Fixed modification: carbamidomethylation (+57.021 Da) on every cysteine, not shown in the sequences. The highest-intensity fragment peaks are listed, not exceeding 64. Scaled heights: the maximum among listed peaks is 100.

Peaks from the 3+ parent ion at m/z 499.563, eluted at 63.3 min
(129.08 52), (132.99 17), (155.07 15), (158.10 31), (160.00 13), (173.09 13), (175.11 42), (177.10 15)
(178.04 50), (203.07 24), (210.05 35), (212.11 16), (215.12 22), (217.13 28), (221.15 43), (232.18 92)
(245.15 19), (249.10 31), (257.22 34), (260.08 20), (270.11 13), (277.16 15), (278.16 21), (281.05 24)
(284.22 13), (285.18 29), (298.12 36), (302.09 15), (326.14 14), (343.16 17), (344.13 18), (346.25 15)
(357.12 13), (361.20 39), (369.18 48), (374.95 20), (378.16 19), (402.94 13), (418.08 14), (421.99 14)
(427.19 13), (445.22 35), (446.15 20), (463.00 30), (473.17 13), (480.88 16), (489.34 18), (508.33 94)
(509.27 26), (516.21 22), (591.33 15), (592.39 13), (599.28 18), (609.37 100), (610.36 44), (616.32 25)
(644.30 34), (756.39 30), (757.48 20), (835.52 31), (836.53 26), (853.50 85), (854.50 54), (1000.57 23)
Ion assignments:
609.37	y5
508.33	y4
232.18	y2
853.50	y7
854.50	y7 iso1
129.08	b2
610.36	y5 iso1
175.11	y1
361.20	y3
644.30	b6
249.10	b5²⁺
756.39	y6
509.27	y4 iso1
1000.57	y8
215.12	y2-NH3
343.16	y3-H2O or b4-NH3
480.88	y12³⁺
591.33	y5-H2O
Suggested sequence: GAACHFPFTFEGR
Estimated probability: 99%
Theoretical neutral mass: 1495.6667 Da
Cleavages seen: 10 of 12
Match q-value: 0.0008
Measured neutral mass: 1495.667 Da
Order taken from the database: A3-H5

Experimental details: Peptides were produced with trypsin as the protease. Fragmentation was done with HCD. Fragments were measured at unit resolution, so match them within 0.5 m/z.